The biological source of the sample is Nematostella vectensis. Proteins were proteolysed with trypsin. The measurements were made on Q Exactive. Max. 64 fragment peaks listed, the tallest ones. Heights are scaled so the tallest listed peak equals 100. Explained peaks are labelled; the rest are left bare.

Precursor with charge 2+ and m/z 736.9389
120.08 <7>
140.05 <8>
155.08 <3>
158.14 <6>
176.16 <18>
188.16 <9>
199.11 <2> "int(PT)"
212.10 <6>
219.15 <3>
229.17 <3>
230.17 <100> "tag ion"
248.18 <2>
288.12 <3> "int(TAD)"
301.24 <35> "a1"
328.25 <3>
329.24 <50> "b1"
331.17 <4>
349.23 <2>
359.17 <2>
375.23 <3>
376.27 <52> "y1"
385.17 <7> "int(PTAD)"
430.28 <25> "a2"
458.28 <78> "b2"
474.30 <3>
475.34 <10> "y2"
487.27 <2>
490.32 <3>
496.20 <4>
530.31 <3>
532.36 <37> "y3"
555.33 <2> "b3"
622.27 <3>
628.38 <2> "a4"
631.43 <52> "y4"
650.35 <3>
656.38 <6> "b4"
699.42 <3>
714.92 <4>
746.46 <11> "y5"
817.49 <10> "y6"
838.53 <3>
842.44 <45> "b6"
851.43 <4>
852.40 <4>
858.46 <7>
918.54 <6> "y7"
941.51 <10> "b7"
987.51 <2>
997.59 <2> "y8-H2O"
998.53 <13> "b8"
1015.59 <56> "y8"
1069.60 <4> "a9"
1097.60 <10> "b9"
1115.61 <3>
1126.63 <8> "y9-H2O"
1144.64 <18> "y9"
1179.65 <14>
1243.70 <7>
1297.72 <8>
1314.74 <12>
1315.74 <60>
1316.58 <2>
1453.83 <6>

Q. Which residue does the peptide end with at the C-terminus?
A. Lysine, symbol K.

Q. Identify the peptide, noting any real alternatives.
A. [TMT6plex]-VEPTADVGVK[TMT6plex]
How sure: firm, 99%
Could also be: none found